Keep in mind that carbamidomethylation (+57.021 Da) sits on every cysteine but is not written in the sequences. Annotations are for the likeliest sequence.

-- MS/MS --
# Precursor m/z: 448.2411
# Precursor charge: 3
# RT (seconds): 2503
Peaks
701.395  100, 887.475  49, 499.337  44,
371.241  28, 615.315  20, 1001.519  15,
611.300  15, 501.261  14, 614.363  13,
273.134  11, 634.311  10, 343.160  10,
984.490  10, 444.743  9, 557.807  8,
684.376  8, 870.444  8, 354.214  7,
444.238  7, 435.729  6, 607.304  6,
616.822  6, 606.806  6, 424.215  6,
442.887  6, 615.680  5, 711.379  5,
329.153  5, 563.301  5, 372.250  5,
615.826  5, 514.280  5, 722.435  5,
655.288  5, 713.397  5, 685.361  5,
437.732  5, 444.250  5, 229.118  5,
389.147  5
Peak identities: y3 +PVR (371.241), y4 +K (499.337), y5 +D (614.363), y6 +S (701.395), y7 +W (887.475), y7++ (444.238), y8 +N (1001.519), y8++ (501.261), y9++ +I (557.807), y10++ +D (615.315), b2 +ID (229.118), y3-NH3 (354.214), y6-NH3 (684.376), y7-NH3 (870.444), y7-NH3++ (435.729), y8-NH3 (984.490), y10-NH3++ (606.806), int(DIN) (343.160), int(WSD) (389.147), y10-NH3++ M+1 (607.304)
Match: IDINWSDKPVR
ID confidence: very high
Other candidates: nothing close
Monoisotopic mass: 1341.7041 Da | Explained intensity: 75% | Bonds covered: 8 of 10 | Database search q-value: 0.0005 | Precursor neutral mass: 1341.701 Da | Order taken from the database: P9-R11

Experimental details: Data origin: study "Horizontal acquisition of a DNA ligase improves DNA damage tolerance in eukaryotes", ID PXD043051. The specimen is from Adineta vaga. The sample: material: whole animal soluble protein extract. Digestion of the proteins employed trypsin. Run on timsTOF Pro.